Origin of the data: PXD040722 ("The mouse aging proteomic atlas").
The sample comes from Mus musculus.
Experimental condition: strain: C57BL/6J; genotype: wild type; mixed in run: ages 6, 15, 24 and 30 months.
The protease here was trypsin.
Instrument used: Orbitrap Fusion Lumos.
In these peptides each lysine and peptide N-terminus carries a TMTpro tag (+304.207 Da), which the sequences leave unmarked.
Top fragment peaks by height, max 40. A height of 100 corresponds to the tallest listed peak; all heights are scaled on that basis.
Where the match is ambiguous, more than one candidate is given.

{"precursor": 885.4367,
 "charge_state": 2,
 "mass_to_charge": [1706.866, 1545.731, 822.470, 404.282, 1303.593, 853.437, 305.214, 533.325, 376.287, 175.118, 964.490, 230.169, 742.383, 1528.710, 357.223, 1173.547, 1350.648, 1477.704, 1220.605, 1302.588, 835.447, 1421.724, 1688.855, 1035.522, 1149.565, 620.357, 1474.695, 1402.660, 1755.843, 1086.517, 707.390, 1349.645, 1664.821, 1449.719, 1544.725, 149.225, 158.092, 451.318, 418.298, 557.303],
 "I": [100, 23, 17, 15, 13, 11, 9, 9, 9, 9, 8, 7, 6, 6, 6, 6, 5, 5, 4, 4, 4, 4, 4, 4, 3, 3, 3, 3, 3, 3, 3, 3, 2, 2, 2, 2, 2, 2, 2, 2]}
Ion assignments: 158.09 [y1-NH3] | 175.12 [y1] | 305.21 [whole tag] | 357.22 [y3-CH4SO] | 376.29 [a1] | 404.28 [b1] | 533.33 [b2] | 557.30 [y5-CH4SO] | 620.36 [b3] | 707.39 [b4] | 742.38 [y7-CH4SO] | 835.45 [b5] | 853.44 [parent-CH4SO 2+] | 964.49 [b6] | 1035.52 [b7] | 1086.52 [y10-CH4SO] | 1149.57 [b8] | 1173.55 [y11-CH4SO] | 1220.61 [b9] | 1302.59 [y12-CH4SO] | 1349.65 [b10]
Top candidate: VESSQEANAEVM(ox)R
Certainty: 0.99
Modified residues: oxidation on M12 | Monoisotopic mass: 1768.8586 Da | Error: +0.1 ppm | Explained intensity: 37% | Cleavages seen: 11 of 12 | Protein match: Myocardial zonula adherens protein (Myzap, Q3UIJ9) | Protein's organism: Mus musculus | Order not fixed by the main ion series: V11-M12